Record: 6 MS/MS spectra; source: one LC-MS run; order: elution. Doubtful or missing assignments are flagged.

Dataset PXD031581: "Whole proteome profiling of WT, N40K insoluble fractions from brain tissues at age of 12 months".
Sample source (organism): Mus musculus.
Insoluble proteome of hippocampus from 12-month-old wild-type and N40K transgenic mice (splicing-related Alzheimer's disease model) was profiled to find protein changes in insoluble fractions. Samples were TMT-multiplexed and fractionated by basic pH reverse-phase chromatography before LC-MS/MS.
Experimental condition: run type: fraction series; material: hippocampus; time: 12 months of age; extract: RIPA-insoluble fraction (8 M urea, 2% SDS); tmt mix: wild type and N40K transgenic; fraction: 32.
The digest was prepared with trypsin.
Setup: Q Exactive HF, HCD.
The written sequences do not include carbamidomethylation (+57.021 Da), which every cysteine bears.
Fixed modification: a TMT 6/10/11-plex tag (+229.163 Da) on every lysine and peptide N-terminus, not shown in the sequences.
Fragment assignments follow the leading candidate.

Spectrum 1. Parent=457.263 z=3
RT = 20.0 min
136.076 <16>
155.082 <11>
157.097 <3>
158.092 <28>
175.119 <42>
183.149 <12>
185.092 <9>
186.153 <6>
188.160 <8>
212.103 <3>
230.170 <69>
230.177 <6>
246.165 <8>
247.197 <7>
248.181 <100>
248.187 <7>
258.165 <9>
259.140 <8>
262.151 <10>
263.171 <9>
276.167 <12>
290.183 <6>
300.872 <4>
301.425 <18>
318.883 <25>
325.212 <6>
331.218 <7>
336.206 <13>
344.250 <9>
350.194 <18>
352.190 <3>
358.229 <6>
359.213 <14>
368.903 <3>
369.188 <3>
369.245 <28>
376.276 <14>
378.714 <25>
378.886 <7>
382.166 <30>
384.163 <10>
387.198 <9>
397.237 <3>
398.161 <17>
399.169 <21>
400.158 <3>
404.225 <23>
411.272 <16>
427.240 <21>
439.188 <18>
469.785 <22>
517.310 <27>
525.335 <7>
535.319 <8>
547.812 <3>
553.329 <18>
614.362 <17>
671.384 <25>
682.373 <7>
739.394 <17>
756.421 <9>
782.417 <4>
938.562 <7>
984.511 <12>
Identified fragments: y1-NH3 at 158.092, y1 at 175.119, intact tag at 230.170, y2-NH3 at 259.140, y2 at 276.167, b5(2+) at 378.714, y3-NH3 at 387.198, y3 at 404.225, b6(2+) at 427.240, y4 at 517.310, b8(2+) at 547.812, b3-NH3 at 553.329, y5 at 614.362, y6 at 671.384, b4-NH3 at 682.373, b5-NH3 at 739.394, b5 at 756.421, y7-H2O at 782.417, y9 at 984.511
ID: RPSEGPLQTR 99%
Bond coverage: 7 of 9
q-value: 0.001
Neutral mass: 1368.767 Da

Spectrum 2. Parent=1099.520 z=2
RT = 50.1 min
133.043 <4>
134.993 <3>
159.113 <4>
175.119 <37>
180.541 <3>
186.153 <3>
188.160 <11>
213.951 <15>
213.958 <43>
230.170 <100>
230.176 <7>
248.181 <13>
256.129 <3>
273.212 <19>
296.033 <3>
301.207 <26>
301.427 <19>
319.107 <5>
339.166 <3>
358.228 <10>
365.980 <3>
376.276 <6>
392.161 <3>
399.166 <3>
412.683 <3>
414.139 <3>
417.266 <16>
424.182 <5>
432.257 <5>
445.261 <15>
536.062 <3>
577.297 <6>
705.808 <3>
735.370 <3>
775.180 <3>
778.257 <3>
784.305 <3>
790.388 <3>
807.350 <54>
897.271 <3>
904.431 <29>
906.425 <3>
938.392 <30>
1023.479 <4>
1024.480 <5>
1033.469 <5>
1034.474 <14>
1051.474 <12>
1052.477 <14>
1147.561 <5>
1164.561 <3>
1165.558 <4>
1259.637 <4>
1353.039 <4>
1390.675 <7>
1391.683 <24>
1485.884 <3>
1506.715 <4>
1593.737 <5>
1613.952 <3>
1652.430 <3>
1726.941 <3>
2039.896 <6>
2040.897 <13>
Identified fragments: imm C(cam) at 133.043, y1 at 175.119, intact tag at 230.170, internal-GPT at 256.129, a1 at 273.212, b1 at 301.207, internal-CAS at 319.107, b2 at 358.228, a3 at 417.266, y4 at 432.257, b3 at 445.261, y7 at 790.388, b6 at 807.350, y9 at 904.431, b7 at 938.392, a8 at 1023.479, a8 M+1 at 1024.480, y10 at 1033.469, y10 M+1 at 1034.474, b8 at 1051.474, b8 M+1 at 1052.477, b9 at 1164.561, b9 M+1 at 1165.558, y12 at 1259.637, y13 at 1390.675, y13 M+1 at 1391.683
ID: AGSCSDMLLEGGPTCASVR via the M+1 peak 99%
Bond coverage: 11 of 18
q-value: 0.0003
Neutral mass: 2197.025 Da (M+1 peak)

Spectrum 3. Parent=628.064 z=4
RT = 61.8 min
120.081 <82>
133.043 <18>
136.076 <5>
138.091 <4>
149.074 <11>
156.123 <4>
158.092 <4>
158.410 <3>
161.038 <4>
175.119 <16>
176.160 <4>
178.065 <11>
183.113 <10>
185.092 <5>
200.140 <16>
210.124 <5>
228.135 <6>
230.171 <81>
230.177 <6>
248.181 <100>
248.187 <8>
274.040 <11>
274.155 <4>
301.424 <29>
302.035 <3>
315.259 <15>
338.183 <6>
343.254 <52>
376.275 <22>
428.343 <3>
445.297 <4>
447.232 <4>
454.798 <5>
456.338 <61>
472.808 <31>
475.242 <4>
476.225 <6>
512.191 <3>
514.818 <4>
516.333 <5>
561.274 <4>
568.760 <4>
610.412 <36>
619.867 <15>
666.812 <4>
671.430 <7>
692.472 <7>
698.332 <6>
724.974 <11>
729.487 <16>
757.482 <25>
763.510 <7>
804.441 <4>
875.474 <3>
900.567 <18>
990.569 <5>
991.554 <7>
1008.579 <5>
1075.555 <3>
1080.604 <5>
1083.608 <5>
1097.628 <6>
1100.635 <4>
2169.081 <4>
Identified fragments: imm F at 120.081, imm C(cam) at 133.043, y1-NH3 at 158.092, y1 at 175.119, intact tag at 230.171, a1 at 315.259, b1 at 343.254, a2 at 428.343, y5 at 447.232, b2 at 456.338, y6 at 561.274, b4 at 610.412, y7 at 698.332, a5 at 729.487, b5 at 757.482
ID: IIPGFMCQGGDFTRHNGTGGR via the M+2 peak 90%
Bond coverage: 8 of 20
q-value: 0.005
Neutral mass: 2508.227 Da (M+2 peak)

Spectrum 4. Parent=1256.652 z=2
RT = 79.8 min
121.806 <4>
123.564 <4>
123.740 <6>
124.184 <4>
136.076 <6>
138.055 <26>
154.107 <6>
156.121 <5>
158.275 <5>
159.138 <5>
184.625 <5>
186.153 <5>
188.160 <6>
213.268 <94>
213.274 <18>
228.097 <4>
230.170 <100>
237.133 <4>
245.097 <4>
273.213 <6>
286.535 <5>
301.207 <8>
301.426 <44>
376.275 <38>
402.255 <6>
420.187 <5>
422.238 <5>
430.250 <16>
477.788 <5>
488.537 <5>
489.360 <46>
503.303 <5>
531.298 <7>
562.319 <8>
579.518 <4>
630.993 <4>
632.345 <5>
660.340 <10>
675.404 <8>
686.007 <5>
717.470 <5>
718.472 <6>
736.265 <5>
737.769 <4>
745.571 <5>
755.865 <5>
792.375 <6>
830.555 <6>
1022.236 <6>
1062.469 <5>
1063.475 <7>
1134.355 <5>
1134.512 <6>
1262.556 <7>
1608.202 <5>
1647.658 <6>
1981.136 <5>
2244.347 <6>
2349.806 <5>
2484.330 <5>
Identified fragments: imm Y at 136.076, intact tag at 230.170, a1 at 273.213, b1 at 301.207, y1 at 376.275, a2 at 402.255, internal-YQQ at 420.187, b2 at 430.250, y2 at 489.360, a3 at 503.303, b3 at 531.298, a4 at 632.345, b4 at 660.340, y4 at 717.470, y4 M+1 at 718.472, y5 at 830.555, b7 at 1062.469, b7 M+1 at 1063.475, b9 at 1262.556
ID: AETECQNAEYQQLLDIK via the M+1 peak 98%
Bond coverage: 10 of 16
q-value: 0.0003
Neutral mass: 2511.289 Da (M+1 peak)

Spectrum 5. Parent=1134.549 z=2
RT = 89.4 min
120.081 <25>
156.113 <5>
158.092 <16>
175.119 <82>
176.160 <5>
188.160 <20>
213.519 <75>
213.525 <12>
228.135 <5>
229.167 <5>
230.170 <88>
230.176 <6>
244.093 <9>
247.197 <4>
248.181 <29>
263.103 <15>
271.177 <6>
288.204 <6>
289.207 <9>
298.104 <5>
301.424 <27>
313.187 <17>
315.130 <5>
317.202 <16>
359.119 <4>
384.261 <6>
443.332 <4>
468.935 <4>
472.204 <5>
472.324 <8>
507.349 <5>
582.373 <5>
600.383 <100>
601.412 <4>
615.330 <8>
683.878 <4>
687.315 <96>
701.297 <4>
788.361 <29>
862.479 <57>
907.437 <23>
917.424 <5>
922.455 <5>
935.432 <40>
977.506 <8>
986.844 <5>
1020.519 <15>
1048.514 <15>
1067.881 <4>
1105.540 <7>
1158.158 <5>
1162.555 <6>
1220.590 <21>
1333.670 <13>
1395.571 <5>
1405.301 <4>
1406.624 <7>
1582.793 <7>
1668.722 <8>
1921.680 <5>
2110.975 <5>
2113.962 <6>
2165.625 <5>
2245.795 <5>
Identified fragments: imm F at 120.081, y1-NH3 at 158.092, y1 at 175.119, internal-LGG at 228.135, intact tag at 230.170, internal-DQ at 244.093, internal-DF at 263.103, y2-NH3 at 271.177, y2 at 288.204, a1 at 289.207, internal-QAL at 313.187, internal-DQA at 315.130, b1 at 317.202, internal-GGED at 359.119, y3-NH3 at 384.261, y4 at 472.324, y5 at 600.383, b5 at 687.315, b6 at 788.361, y7 at 862.479, a7 at 907.437, b7-H2O at 917.424, b7 at 935.432, y8 at 977.506, a8 at 1020.519, b8 at 1048.514, b9 at 1105.540, b10 at 1162.555, y11 at 1220.590, y12 at 1333.670, b12 at 1406.624, b14 at 1668.722
ID: STN[-17.0265]GDTFLGGEDFDQALLR 70%
Neutral mass: 2267.083 Da

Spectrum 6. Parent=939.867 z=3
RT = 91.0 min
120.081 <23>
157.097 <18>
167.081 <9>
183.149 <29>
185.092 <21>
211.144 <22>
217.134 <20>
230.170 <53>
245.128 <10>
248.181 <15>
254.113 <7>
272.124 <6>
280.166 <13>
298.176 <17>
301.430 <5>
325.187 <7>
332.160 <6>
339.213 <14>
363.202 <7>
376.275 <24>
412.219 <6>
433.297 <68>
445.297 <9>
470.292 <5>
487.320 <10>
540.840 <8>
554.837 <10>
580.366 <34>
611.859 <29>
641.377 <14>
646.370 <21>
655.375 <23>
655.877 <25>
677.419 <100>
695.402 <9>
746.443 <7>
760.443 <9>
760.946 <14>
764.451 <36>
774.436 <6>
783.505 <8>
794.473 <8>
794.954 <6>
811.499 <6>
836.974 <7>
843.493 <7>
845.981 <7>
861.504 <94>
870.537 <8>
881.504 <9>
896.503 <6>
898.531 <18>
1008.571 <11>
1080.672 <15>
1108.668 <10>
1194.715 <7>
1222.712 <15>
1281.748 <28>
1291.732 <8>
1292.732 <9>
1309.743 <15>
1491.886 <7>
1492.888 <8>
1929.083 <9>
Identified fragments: imm F at 120.081, internal-SP-CO at 157.097, internal-SP-H2O at 167.081, internal-PL-CO at 183.149, internal-SP at 185.092, internal-PL at 211.144, internal-FP-CO at 217.134, intact tag at 230.170, internal-FP at 245.128, internal-SPL-H2O at 280.166, internal-SPL at 298.176, internal-PLN at 325.187, internal-FPS at 332.160, y4(2+) at 339.213, y1 at 376.275, internal-SPLN at 412.219, y2 at 433.297, b2-NH3 at 470.292, b2 at 487.320, b9(2+) at 554.837, y3 at 580.366, b10(2+) at 611.859, b11-H2O(2+) at 646.370, b11(2+) at 655.375, b11(2+) M+1 at 655.877, y4 at 677.419, b5-NH3 at 695.402, y5-H2O at 746.443, b13(2+) at 760.443, b13(2+) M+1 at 760.946, y5 at 764.451, a6 at 783.505, b6-NH3 at 794.473, b14-H2O(2+) at 794.954, b6 at 811.499, y6-H2O at 843.493, y6 at 861.504, a7 at 870.537, b7-NH3 at 881.504, b16-NH3(2+) at 896.503, b7 at 898.531, y7 at 1008.571, a9 at 1080.672, b9 at 1108.668, a10 at 1194.715, b10 at 1222.712, a11 at 1281.748, b11-H2O at 1291.732, b11-H2O M+1 at 1292.732, b11 at 1309.743
ID: TRPGAVSPLNSPLSTTFPSPFGK via the M+1 peak 99%
Bond coverage: 14 of 22
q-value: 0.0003
Neutral mass: 2816.579 Da (M+1 peak)